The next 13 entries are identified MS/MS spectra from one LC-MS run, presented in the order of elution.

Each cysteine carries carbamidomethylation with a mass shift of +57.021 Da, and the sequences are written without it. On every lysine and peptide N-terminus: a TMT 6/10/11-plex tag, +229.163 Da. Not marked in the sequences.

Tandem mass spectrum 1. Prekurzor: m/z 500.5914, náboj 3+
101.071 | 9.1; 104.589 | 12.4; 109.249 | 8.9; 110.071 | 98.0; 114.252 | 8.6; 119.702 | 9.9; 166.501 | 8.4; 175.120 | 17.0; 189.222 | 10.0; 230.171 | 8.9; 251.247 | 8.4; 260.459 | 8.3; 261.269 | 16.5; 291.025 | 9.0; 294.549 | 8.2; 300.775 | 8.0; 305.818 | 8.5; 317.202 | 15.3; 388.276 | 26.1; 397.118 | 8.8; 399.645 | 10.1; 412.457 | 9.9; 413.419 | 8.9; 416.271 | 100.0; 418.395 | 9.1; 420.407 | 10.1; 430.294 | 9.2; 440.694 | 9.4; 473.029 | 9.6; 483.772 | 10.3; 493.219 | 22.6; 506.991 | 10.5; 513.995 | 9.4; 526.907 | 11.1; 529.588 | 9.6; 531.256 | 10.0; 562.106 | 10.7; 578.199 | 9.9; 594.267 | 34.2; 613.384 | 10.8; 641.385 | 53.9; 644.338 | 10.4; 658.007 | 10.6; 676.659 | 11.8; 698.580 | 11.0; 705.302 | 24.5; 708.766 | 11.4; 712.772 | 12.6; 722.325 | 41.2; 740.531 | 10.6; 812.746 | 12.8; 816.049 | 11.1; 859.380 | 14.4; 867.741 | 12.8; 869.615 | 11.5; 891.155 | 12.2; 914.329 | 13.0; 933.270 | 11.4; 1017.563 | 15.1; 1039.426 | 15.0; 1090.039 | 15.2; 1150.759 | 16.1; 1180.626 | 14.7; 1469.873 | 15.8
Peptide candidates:
  SVPQHQTCASR: near certain
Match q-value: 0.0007
Peak annotations:
175.120 y(1)
493.219 y(4)
594.267 y(5)
722.325 y(6)
859.380 y(7)
317.202 b(1)
416.271 b(2)
641.385 b(4)
705.302 y(6)-NH3
388.276 a(2)
613.384 a(4)
101.071 imm Q
110.071 imm H
230.171 cleaved tag

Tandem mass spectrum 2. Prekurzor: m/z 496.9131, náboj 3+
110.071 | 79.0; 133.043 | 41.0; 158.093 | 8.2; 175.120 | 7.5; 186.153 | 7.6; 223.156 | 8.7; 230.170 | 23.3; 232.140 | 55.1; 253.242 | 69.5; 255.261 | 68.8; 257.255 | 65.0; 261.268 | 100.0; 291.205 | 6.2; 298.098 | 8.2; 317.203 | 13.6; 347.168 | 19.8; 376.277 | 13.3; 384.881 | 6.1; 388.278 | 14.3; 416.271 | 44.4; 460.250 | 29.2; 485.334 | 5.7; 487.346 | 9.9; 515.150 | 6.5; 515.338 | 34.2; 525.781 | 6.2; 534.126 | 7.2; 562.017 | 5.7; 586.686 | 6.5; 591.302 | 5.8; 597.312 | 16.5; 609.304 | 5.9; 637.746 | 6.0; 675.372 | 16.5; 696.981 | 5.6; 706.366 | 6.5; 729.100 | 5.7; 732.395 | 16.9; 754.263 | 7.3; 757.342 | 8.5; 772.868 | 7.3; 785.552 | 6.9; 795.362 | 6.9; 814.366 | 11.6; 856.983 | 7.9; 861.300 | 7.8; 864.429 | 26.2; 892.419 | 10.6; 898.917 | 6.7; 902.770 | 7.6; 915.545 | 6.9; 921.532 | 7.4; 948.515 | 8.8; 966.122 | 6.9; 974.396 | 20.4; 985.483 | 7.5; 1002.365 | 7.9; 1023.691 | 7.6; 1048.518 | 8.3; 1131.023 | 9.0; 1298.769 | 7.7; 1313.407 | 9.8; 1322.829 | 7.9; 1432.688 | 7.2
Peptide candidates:
  SVVCGCHIDGR: near certain
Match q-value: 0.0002; Species: Mytilus galloprovincialis
Peak annotations:
175.120 y(1)
232.140 y(2)
347.168 y(3)
460.250 y(4)
597.312 y(5)
757.342 y(6)
814.366 y(7)
974.396 y(8)
317.203 b(1)
416.271 b(2)
515.338 b(3)
675.372 b(4)
732.395 b(5)
892.419 b(6)
158.093 y(1)-NH3
388.278 a(2)
487.346 a(3)
864.429 a(6)
515.150 internal CGCH
110.071 imm H
133.043 imm C(cam)
230.170 cleaved tag

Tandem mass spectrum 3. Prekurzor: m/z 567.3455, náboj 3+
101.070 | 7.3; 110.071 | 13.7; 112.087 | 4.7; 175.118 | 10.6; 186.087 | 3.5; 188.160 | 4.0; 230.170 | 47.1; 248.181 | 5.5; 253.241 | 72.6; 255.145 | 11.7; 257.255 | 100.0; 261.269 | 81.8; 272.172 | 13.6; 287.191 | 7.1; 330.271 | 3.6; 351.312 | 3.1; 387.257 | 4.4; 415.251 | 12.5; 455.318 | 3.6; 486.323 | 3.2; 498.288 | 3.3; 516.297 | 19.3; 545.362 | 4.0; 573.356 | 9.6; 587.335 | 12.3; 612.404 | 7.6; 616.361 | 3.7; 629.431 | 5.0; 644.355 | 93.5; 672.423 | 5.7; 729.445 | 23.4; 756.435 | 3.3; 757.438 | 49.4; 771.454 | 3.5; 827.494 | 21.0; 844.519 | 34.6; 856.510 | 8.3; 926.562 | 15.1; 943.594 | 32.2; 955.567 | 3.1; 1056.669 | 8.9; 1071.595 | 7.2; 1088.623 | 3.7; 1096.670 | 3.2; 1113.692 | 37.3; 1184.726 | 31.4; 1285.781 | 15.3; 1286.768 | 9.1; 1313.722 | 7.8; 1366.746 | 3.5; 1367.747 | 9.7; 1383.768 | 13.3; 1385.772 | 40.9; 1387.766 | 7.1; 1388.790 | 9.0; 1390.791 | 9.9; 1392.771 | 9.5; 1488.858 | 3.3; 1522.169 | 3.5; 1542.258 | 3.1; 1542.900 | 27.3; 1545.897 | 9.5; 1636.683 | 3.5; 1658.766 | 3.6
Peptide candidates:
  GQTAGIVSQKPR: near certain
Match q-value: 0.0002; Species: Mytilus galloprovincialis
Peak annotations:
175.118 y(1)
272.172 y(2)
629.431 y(3)
844.519 y(5)
943.594 y(6)
1056.669 y(7)
1113.692 y(8)
1184.726 y(9)
1285.781 y(10)
287.191 b(1)
415.251 b(2)
516.297 b(3)
587.335 b(4)
644.355 b(5)
757.438 b(6)
856.510 b(7)
1071.595 b(9)
255.145 y(2)-NH3
612.404 y(3)-NH3
827.494 y(5)-NH3
926.562 y(6)-NH3
1096.670 y(8)-NH3
498.288 b(3)-H2O
387.257 a(2)
616.361 a(5)
729.445 a(6)
455.318 internal KP
486.323 internal QK
573.356 internal SQK
672.423 internal VSQK
101.070 imm Q
112.087 imm R-NH3
230.170 cleaved tag

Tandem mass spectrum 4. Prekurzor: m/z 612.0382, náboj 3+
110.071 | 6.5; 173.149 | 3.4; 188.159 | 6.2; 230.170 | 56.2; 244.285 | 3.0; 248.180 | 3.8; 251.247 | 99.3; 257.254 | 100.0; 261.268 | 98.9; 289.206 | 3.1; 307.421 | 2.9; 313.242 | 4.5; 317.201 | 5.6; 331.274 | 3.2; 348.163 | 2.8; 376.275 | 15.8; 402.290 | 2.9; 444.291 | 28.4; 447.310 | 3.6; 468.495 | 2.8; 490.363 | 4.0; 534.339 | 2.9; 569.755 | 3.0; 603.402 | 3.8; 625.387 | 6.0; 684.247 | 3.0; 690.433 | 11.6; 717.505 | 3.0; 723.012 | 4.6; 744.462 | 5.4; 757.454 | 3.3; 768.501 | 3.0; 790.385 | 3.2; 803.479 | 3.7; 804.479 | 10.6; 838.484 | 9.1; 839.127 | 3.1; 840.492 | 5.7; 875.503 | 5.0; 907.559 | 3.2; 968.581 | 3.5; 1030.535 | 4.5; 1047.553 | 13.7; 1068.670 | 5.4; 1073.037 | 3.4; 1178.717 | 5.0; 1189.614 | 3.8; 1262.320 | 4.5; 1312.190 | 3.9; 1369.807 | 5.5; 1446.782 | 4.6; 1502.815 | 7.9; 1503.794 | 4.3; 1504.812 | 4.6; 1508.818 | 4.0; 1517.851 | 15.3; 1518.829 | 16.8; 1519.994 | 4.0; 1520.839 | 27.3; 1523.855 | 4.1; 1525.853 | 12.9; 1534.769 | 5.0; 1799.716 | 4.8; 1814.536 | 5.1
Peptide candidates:
  SLKNENSNLK: very likely
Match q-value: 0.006; Species: Mytilus galloprovincialis
Peak annotations:
376.275 y(1)
603.402 y(3)
690.433 y(4)
804.479 y(5)
1047.553 y(7)
317.201 b(1)
1030.535 y(7)-NH3
289.206 a(1)
402.290 a(2)
230.170 cleaved tag

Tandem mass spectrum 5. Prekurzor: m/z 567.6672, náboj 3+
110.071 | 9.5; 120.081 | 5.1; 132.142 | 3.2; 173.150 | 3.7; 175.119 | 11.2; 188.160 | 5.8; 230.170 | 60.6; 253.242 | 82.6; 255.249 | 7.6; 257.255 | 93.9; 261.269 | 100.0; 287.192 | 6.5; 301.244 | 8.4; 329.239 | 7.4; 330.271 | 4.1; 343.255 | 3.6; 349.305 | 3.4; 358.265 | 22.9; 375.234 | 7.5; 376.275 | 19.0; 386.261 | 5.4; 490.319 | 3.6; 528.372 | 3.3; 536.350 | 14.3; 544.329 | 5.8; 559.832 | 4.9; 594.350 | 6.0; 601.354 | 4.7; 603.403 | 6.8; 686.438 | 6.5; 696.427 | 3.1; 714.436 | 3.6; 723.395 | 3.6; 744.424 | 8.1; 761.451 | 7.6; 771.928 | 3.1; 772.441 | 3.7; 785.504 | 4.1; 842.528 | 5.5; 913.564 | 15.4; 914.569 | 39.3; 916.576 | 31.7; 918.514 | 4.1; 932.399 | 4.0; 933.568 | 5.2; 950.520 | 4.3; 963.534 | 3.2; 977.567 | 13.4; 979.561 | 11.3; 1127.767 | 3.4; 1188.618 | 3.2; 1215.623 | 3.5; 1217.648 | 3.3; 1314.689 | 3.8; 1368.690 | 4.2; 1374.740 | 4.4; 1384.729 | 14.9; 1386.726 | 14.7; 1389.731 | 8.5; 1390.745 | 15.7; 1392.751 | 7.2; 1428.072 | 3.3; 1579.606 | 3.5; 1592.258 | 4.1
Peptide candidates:
  VYKEESMK: very likely
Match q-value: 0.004; Species: Mytilus galloprovincialis
Peak annotations:
376.275 y(1)
594.350 y(3)
723.395 y(4)
329.239 b(1)
358.265 y(1)-H2O
301.244 a(1)
230.170 cleaved tag

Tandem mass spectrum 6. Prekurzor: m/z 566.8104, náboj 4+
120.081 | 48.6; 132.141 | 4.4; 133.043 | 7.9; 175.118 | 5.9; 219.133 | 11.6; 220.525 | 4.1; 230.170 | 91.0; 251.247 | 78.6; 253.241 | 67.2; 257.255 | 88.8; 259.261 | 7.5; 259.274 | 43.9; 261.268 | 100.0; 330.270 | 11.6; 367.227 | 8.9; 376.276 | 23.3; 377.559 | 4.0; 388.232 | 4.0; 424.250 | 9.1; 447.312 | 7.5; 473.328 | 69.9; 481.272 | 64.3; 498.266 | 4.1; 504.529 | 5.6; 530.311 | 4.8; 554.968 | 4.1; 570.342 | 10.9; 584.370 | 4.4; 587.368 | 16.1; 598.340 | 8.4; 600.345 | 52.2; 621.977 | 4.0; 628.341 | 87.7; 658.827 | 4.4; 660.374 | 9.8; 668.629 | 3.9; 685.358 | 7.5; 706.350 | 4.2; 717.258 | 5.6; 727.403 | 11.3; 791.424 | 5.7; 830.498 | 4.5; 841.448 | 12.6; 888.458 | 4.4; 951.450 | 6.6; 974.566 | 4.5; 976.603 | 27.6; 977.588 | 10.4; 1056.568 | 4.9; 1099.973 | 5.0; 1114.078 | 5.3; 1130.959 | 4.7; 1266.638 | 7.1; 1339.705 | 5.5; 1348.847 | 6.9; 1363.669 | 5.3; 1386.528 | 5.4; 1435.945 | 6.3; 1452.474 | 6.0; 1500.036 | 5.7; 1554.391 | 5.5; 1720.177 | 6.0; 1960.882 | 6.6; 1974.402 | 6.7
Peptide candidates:
  HGGFVNCGDKFNPK: near certain
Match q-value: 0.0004
Peak annotations:
376.276 y(1)
473.328 y(2)
587.368 y(3)
367.227 b(1)
424.250 b(2)
481.272 b(3)
628.341 b(4)
727.403 b(5)
841.448 b(6)
570.342 y(3)-NH3
600.345 a(4)
530.311 internal GDK
120.081 imm F
133.043 imm C(cam)
230.170 cleaved tag

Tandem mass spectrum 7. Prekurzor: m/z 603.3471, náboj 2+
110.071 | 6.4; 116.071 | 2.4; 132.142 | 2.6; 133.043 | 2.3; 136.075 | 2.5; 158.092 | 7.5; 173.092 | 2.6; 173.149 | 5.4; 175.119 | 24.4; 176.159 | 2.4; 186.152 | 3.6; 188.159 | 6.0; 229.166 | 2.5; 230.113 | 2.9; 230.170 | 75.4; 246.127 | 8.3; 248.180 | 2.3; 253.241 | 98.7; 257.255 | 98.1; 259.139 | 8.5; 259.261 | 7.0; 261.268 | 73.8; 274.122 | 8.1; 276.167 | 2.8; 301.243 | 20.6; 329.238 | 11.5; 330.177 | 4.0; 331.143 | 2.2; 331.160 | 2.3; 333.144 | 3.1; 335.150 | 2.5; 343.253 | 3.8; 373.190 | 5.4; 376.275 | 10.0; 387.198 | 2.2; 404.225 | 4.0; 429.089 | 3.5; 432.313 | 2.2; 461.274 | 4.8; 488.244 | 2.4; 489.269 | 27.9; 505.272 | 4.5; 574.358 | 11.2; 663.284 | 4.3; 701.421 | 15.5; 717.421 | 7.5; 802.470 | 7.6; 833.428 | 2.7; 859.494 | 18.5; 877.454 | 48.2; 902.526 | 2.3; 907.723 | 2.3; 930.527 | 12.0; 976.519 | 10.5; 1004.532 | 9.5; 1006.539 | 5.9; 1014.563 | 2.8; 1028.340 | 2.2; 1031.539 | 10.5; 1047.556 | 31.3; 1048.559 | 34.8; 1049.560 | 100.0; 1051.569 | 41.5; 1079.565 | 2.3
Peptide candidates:
  VCIVTGATR: very likely
  VCLVTGATR: long shot
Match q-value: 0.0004
Peak annotations, taking the likeliest candidate:
175.119 y(1)
276.167 y(2)
404.225 y(4)
505.272 y(5)
717.421 y(7)
877.454 y(8)
329.238 b(1)
489.269 b(2)
701.421 b(4)
802.470 b(5)
859.494 b(6)
930.527 b(7)
158.092 y(1)-NH3
259.139 y(2)-NH3
330.177 y(3)-NH3
387.198 y(4)-NH3
488.244 y(5)-NH3
301.243 a(1)
461.274 a(2)
574.358 a(3)
902.526 a(7)
230.113 internal TGA
331.160 internal TGAT
373.190 internal CIV
133.043 imm C(cam)
230.170 cleaved tag

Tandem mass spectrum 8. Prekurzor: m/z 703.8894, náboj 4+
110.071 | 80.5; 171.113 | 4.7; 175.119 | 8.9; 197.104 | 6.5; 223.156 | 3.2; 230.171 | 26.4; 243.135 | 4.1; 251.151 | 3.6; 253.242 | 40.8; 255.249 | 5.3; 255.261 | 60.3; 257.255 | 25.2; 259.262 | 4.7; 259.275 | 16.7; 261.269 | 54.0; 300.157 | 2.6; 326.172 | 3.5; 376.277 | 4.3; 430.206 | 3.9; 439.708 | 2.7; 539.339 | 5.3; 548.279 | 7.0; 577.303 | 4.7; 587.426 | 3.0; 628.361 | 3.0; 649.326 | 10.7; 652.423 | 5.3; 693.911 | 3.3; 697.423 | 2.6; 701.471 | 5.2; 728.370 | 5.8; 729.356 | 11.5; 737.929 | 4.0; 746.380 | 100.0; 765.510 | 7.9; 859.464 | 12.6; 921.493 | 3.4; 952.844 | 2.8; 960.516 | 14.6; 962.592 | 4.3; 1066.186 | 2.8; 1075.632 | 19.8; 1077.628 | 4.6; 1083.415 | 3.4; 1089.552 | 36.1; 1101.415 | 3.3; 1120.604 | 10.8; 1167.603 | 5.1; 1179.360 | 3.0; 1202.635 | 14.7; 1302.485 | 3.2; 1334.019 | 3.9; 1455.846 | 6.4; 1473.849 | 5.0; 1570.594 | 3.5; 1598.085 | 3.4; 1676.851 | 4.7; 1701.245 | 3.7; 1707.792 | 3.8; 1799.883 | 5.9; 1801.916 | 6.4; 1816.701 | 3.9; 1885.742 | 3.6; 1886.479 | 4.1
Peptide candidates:
  KNPYNPTLSHLETIPTTTGNR: near certain
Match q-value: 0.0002; Species: Mytilus galloprovincialis
Peak annotations:
175.119 y(1)
548.279 y(5)
649.326 y(6)
746.380 y(7)
859.464 y(8)
960.516 y(9)
1089.552 y(10)
1202.635 y(11)
587.426 b(1)
701.471 b(2)
1075.632 b(5)
693.911 b(8)++
1473.849 b(9)
430.206 y(4)-NH3
728.370 y(7)-H2O
729.356 y(7)-NH3
628.361 b(7)-H2O++
1455.846 b(9)-H2O
223.156 internal HL-CO
243.135 internal LE
251.151 internal HL
300.157 internal PTT
110.071 imm H
230.171 cleaved tag

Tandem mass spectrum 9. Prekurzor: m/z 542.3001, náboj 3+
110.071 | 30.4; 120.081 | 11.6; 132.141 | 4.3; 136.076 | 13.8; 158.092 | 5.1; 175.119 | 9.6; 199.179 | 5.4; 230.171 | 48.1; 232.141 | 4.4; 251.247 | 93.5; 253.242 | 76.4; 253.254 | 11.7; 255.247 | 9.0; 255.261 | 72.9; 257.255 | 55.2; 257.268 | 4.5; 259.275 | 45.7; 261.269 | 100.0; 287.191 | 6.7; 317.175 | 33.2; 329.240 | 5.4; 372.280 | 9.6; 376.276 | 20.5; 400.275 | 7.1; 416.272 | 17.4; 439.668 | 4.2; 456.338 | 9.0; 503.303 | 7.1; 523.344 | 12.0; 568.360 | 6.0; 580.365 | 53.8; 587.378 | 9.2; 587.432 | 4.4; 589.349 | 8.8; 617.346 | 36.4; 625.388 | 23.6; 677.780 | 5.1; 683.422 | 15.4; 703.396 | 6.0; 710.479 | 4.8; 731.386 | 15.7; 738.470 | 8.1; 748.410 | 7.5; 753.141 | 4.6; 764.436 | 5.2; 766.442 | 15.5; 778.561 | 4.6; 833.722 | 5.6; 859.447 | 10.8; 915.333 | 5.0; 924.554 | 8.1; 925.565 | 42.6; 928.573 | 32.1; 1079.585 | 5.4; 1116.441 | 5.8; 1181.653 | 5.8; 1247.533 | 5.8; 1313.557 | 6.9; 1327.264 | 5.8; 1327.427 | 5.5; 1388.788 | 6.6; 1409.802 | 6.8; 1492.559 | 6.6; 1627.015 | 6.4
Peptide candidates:
  VSSNNQWGFK: near certain
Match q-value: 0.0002; Species: Mytilus galloprovincialis
Peak annotations:
376.276 y(1)
523.344 y(2)
580.365 y(3)
766.442 y(4)
329.240 b(1)
416.272 b(2)
503.303 b(3)
617.346 b(4)
731.386 b(5)
859.447 b(6)
589.349 a(4)
703.396 a(5)
120.081 imm F
230.171 cleaved tag

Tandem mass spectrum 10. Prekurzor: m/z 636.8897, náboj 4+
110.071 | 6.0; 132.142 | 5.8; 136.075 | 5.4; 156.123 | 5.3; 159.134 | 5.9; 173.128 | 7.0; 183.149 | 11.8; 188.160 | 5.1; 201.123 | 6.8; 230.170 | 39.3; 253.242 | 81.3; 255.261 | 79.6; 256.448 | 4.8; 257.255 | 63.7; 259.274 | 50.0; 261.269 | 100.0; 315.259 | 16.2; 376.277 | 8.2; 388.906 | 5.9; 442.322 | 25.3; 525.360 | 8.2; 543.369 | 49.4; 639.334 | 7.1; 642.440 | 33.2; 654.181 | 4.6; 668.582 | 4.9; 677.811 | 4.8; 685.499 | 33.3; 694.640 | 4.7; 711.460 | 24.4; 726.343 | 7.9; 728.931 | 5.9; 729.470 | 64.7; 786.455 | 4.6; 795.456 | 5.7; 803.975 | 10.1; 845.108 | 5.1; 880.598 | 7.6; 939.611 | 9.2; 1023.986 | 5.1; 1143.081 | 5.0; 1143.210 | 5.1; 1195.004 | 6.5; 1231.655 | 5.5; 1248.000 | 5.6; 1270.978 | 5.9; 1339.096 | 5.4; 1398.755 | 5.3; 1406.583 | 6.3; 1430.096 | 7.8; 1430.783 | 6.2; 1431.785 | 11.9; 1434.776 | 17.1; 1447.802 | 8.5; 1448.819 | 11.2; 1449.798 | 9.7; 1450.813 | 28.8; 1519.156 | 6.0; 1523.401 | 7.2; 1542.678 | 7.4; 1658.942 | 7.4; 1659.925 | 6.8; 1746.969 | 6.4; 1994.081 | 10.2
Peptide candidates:
  LVTVSPIPIDREDFKK: very likely
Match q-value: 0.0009
Peak annotations:
376.277 y(1)
880.598 y(3)
442.322 b(2)
543.369 b(3)
642.440 b(4)
729.470 b(5)
939.611 b(7)
525.360 b(3)-H2O
711.460 b(5)-H2O
315.259 a(1)
726.343 internal PIDRED
230.170 cleaved tag

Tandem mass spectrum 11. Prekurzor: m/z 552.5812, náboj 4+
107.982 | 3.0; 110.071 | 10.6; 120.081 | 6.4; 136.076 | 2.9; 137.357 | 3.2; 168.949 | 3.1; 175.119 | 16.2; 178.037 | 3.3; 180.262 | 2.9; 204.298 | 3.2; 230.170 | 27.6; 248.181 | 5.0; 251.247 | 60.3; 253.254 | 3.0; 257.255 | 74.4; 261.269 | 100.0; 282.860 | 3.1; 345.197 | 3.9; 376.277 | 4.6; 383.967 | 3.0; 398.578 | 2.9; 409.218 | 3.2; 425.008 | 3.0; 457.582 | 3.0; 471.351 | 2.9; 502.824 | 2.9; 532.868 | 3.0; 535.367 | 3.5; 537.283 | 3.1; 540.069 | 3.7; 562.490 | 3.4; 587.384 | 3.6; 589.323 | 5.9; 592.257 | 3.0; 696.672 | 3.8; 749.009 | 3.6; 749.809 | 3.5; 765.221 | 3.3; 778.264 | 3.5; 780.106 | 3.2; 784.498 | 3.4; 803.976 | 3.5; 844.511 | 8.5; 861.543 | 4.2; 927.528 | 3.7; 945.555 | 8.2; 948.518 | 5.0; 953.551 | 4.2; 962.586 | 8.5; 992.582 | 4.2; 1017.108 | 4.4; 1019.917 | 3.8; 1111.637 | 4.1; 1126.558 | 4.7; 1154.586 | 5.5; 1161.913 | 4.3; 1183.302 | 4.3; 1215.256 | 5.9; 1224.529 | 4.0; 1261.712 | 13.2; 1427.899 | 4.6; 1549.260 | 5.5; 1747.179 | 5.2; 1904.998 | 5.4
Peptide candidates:
  DMIKDALTSLKER: very likely
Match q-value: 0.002; Species: Mytilus galloprovincialis
Peak annotations:
175.119 y(1)
861.543 y(5)
962.586 y(6)
1261.712 y(9)
345.197 b(1)
589.323 b(3)
1017.108 b(12)++
844.511 y(5)-NH3
945.555 y(6)-NH3
230.170 cleaved tag

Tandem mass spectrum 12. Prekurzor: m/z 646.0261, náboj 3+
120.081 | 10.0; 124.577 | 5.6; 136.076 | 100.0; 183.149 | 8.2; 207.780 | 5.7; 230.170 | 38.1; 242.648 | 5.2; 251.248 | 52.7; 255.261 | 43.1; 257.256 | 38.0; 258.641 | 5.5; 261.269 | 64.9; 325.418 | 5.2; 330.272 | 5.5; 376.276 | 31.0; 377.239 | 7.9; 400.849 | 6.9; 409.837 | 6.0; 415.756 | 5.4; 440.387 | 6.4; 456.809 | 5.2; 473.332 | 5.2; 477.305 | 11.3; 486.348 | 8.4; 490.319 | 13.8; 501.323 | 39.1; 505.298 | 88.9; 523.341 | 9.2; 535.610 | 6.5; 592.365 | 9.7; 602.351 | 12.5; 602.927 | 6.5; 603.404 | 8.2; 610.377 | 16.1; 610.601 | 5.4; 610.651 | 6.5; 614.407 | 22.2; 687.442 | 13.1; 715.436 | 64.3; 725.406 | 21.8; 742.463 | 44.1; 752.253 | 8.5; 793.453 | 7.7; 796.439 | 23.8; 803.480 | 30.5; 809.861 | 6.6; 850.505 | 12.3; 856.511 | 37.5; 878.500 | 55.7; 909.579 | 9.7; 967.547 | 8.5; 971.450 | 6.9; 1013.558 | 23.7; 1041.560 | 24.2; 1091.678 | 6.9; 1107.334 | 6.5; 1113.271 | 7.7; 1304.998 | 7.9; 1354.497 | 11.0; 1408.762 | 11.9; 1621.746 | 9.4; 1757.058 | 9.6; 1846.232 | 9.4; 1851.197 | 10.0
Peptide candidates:
  FQPIYYVADSFK: near certain
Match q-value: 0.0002; Species: Mytilus galloprovincialis
Peak annotations:
376.276 y(1)
523.341 y(2)
610.377 y(3)
725.406 y(4)
796.439 y(5)
377.239 b(1)
505.298 b(2)
602.351 b(3)
715.436 b(4)
878.500 b(5)
1041.560 b(6)
592.365 y(3)-H2O
477.305 a(2)
687.442 a(4)
850.505 a(5)
120.081 imm F
136.076 imm Y
230.170 cleaved tag

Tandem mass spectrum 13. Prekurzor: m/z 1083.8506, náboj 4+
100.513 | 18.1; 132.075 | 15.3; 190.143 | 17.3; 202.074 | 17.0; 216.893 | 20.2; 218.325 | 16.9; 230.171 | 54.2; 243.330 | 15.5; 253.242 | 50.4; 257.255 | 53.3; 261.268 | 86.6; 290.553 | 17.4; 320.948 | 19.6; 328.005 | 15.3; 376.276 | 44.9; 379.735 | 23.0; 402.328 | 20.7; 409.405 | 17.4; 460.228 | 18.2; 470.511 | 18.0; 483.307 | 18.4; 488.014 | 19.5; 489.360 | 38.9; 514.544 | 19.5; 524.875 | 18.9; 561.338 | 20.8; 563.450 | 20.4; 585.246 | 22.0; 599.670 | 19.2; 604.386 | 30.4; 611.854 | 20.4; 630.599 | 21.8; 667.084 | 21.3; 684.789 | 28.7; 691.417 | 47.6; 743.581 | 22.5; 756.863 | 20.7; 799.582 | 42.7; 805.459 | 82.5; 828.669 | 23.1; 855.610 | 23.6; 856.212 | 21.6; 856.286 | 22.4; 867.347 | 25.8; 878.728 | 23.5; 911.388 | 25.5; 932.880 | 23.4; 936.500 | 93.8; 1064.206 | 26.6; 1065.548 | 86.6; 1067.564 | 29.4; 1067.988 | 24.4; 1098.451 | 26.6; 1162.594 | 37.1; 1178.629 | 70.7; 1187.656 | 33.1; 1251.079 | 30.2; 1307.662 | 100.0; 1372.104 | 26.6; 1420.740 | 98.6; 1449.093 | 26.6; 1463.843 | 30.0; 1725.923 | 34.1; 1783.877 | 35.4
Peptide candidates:
  IVKPQGEKPDEFEQSISQALLELEMNSDLK: very likely
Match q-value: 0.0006; Species: Mytilus galloprovincialis
Peak annotations:
376.276 y(1)
489.360 y(2)
604.386 y(3)
691.417 y(4)
805.459 y(5)
936.500 y(6)
1065.548 y(7)
1178.629 y(8)
1307.662 y(9)
1420.740 y(10)
799.582 b(3)
230.171 cleaved tag

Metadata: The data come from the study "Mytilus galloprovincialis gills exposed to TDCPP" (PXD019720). Sample species: Mytilus galloprovincialis. Sample details: run type: fraction series; material: gills; mixed conditions: control, solvent control (acetone) and TDCPP 10 µg/L at 7 and 28 days; extract: high pH reversed-phase peptide fraction; fraction: fraction 7. The protease here was trypsin. Instrument: LTQ Orbitrap Elite.